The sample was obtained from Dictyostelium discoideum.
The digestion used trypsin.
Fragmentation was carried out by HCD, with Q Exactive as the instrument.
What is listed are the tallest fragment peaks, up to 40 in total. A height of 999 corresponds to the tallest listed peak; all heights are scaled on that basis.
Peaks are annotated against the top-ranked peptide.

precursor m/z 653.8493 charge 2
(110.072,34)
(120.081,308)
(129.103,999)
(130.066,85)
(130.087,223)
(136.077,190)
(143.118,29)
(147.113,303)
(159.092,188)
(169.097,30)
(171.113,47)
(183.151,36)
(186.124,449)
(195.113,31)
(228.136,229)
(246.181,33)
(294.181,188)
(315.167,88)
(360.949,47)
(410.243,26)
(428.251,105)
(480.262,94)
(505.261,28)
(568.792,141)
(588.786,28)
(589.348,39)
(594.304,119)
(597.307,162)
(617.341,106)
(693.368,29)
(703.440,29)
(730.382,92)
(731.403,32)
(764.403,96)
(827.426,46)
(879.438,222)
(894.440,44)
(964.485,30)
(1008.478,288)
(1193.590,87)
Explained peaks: 120.08 is imm. F | 129.10 is y1-H2O | 130.09 is y1-NH3 | 143.12 is a2 | 147.11 is y1 | 159.09 is imm. W | 171.11 is b2 | 186.12 is int. GK | 294.18 is y2 | 315.17 is int. GKE | 410.24 is b4-H2O | 428.25 is b4 | 480.26 is y3 | 568.79 is y9++ | 588.79 is y10-NH3++ | 594.30 is y4 | 597.31 is y10++ | 693.37 is y5 | 764.40 is y6 | 827.43 is b8 | 879.44 is y7 | 1008.48 is y8 | 1193.59 is y10
Peptide matches:
#1 IGKEDAVNWFK | 99%
Modified residues: none
Molecular formula: C61H91N15O17
Monoisotopic mass: 1305.6717 Da
Matched intensity: 79%
Bonds covered: 10 of 10
Source protein: Large ribosomal subunit protein uL5 (rpl11, P16168)
Position in protein: 180-190
Organism: Dictyostelium discoideum
Order not shown by the fragments: none